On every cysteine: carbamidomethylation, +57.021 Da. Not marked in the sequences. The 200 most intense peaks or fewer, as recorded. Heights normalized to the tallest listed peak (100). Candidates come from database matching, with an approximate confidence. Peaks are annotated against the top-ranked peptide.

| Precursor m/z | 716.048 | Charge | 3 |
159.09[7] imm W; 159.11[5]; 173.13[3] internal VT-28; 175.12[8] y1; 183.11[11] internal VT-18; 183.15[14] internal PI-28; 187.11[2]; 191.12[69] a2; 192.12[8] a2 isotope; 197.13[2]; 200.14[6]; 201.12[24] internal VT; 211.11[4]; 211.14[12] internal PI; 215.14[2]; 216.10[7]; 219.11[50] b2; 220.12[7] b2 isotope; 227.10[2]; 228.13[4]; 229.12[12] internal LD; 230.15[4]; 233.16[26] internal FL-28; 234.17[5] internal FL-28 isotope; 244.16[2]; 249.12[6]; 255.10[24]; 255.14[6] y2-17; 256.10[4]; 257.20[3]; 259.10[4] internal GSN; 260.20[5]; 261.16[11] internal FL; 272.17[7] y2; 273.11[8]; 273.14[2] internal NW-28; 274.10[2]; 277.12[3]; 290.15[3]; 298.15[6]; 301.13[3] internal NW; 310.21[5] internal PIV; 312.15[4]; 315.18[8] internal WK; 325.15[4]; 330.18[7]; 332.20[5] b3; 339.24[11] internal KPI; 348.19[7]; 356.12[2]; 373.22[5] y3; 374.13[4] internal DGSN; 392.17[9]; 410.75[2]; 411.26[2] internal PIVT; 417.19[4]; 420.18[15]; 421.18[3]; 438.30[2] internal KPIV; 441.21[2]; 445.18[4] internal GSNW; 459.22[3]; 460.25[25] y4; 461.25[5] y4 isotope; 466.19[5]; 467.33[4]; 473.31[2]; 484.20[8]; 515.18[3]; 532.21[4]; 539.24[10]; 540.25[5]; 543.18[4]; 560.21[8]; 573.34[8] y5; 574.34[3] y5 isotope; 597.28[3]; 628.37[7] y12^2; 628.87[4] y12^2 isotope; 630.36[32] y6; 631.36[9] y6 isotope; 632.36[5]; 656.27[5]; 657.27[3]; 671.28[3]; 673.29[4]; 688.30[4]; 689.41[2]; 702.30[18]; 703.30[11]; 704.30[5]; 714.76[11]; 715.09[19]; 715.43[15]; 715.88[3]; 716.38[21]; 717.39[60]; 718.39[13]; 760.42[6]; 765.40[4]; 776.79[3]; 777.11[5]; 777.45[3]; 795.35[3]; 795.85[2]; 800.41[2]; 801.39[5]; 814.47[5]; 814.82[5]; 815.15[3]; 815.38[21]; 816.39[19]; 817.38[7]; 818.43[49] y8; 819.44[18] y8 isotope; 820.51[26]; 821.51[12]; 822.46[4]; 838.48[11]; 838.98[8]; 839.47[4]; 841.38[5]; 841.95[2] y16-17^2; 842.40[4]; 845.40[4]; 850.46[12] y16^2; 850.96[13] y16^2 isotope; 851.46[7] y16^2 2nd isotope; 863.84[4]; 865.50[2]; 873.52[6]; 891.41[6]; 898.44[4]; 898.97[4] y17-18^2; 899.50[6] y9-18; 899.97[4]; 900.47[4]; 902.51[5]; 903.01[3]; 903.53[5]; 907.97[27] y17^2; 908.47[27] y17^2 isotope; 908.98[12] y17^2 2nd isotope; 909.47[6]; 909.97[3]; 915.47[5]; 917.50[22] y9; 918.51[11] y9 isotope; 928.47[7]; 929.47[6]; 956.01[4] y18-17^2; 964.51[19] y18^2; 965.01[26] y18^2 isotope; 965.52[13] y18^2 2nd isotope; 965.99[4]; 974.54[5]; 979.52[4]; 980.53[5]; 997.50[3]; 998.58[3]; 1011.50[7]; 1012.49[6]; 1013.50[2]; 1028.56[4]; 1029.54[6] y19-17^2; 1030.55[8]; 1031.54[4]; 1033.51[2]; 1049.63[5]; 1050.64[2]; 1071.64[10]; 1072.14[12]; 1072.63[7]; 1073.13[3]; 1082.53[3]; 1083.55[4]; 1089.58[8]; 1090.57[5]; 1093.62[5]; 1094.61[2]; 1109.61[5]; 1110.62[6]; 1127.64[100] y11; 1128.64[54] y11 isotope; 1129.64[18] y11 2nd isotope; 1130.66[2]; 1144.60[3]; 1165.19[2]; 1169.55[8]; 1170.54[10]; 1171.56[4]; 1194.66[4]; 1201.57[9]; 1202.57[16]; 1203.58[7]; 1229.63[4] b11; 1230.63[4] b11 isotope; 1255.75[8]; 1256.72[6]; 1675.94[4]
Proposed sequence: AFLDGSNWKPIVTSGISTPR, probability 99%
Modified residues: none; Elemental formula: C97H152N26O29; Monoisotopic mass: 2145.1219 Da; Intensity explained: 50%; Bond coverage: 13 of 19; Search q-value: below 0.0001; Species: Nasonia vitripennis; Observed mass: 2145.122 Da

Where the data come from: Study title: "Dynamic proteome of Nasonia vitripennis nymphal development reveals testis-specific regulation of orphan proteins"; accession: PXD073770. Sample organism: Nasonia vitripennis. The protease used was trypsin. Instrument of acquisition: Q Exactive HF.